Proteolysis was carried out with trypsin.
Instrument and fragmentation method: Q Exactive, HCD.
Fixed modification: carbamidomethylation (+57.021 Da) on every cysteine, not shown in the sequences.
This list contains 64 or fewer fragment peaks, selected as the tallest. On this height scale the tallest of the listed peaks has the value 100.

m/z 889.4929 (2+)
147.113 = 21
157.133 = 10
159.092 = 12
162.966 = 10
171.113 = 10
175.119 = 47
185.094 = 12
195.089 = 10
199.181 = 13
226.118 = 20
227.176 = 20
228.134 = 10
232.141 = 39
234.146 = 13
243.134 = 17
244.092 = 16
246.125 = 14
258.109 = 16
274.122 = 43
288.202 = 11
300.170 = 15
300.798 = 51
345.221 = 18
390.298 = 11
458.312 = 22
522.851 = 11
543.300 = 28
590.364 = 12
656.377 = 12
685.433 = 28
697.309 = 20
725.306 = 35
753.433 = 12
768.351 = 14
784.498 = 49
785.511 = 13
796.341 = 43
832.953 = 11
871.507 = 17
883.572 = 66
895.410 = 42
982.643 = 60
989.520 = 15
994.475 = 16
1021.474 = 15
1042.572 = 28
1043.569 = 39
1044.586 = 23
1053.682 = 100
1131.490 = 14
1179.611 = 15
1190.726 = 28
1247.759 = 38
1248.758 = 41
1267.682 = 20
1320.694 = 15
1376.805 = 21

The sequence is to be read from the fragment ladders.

The neutral mass is 1776.971 Da for the 2+ precursor at m/z 889.4929.

y ladder (C-terminus first), start = water + proton (19.018):
y1 175.119: +156.101 = R
y2 232.141: +57.022 = G
y3 345.221: +113.080 = L/I
y4 458.312: +113.091 = L/I
y6 685.433: +227.121 = maybe A + R, or L/I + N, or Q + V; order not shown
y7 784.498: +99.065 = V
y8 883.572: +99.074 = V
y9 982.643: +99.071 = V
y10 1053.682: +71.039 = A
y11 1190.726: +137.044 = H
y12 1247.759: +57.033 = G
y13 1376.805: +129.046 = E
Subtract the last y ion from the whole peptide (MH+): 401.17 = residues not identified by this step

b series | from N-terminus | start H+ (1.007):
b2 274.122: +273.115 = maybe C(+57.02) + L/I, or S + W; order not shown
b? 725.306: +451.184 = residues not identified by this step
b? 796.341: +71.035 = A
b? 895.410: +99.069 = V
b? 994.475: +99.065 = V

Joining the ladders at b 274.122 and y 1376.805: 128.06 = Q

Partial sequence: [gap 273.115]QEGHAVVV[gap 227.121]LLGR. L stands for leucine or isoleucine, which have the same mass.

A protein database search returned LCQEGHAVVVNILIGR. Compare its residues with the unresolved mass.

- LC(+57.02): calculated 273.115, observed 273.115
- NI: calculated 227.127, observed 227.121
Calculated mass 1776.967 Da; observed 1776.971 Da.

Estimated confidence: 99%
Fragment matches: 171.113 internal-AV, 175.119 y1, 195.089 internal-GH, 199.181 internal-IL-CO, 227.176 internal-IL, 228.134 internal-NI, 232.141 y2, 246.125 a2, 258.109 internal-QE, 274.122 b2, 345.221 y3, 458.312 y4, 685.433 y6, 697.309 a6, 725.306 b6, 768.351 a7, 784.498 y7, 796.341 b7, 832.953 y15++, 883.572 y8, 895.410 b8, 982.643 y9, 994.475 b9, 1053.682 y10, 1190.726 y11, 1247.759 y12, 1248.758 y12 13C, 1320.694 b12, 1376.805 y13